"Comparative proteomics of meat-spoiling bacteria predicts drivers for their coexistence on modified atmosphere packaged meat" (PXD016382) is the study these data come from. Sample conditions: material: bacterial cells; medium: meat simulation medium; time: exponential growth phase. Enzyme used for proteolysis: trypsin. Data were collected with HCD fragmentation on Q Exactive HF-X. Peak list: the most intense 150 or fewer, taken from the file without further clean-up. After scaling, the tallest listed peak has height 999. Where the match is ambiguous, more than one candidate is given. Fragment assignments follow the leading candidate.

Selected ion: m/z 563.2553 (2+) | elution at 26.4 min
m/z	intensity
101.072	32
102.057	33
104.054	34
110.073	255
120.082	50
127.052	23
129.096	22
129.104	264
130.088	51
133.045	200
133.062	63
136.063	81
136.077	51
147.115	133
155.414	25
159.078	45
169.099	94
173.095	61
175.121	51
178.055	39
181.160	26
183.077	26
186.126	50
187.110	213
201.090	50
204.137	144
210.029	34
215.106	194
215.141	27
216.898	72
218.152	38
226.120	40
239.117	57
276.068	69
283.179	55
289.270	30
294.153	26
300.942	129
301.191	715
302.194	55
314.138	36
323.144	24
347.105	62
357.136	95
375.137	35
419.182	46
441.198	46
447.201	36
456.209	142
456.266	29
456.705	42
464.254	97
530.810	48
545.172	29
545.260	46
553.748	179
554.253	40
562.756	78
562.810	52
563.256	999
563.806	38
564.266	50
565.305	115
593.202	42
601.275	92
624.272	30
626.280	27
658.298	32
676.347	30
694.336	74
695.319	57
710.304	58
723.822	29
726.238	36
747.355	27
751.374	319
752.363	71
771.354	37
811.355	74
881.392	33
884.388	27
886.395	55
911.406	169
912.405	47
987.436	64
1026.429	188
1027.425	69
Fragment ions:
immonium E	102.057
y1-18	129.104
y1-17	130.088
immonium C(cam)	133.045
immonium Y	136.077
y1	147.115
y2-18	186.126
a2	187.110
y2	204.137
b2	215.106
DC(cam) internal	276.068
y3-18	283.179
y3	301.191
y3+i	302.194
C(cam)GE internal	347.105
b3	375.137
y8-18^2	447.201
y8^2	456.209
y4	464.254
p^2	563.256
y5	565.305
y6-18	676.347
y7	751.374
y8	911.406
y8+i	912.405
y9	1026.429
y9+i	1027.425
Peptide: VDC(cam)GETYPGK
How sure: 0.99
Chemical formula: C47H72N12O18S
Calculated mass: 1124.4808 Da
Error: +13.5 ppm
Explained intensity: 59%
Backbone bonds with an ion: 8 of 9
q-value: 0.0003
Observed mass: 1124.496 Da
Order not fixed by the main ion series: G4-E5